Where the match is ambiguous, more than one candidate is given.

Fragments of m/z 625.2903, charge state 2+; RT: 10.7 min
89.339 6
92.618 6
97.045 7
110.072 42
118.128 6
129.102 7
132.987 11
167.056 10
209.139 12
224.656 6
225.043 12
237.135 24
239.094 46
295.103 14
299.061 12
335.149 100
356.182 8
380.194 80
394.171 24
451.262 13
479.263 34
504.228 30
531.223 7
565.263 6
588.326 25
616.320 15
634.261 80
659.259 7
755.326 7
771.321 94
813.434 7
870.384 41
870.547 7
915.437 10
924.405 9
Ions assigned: {"335.149": "y2 +C(cam)R", "634.261": "y5 +PSD", "771.321": "y6 +H", "870.384": "y7 +V", "504.228": "y8(2+) +H", "380.194": "b3 +LEH", "479.263": "b4 +V", "616.320": "b5 +H", "915.437": "b8 +PSD", "588.326": "a5", "209.139": "int HV-CO", "237.135": "int HV", "110.072": "Imm-H"}
ID: LEHVHPSDC(cam)R
Posterior probability: 99%
Modifications: carbamidomethylation on C9
Calculated monoisotopic mass: 1248.5670 Da
Explained intensity: 71%
Bonds covered: 5 of 9
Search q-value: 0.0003
Source protein: Ribosomal protein L21 (GL50803_0015520, A8B2Q4)
Protein positions: 93-102
Protein's organism: Giardia intestinalis
Precursor neutral mass: 1248.566 Da
Order not fixed by the main ion series: L1-E2, P6-D8, C9-R10

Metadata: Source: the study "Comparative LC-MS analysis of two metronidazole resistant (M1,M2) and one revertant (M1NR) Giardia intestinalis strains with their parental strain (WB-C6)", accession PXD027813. The sample analysed here came from Giardia lamblia ATCC 50803. Conditions of this sample: material: trophozoite cells; medium: TYI-S-33; strain: WB-C6; genotype: parental, metronidazole sensitive. The protein sample was treated with trypsin for digestion. These are HCD spectra acquired on Q Exactive Plus.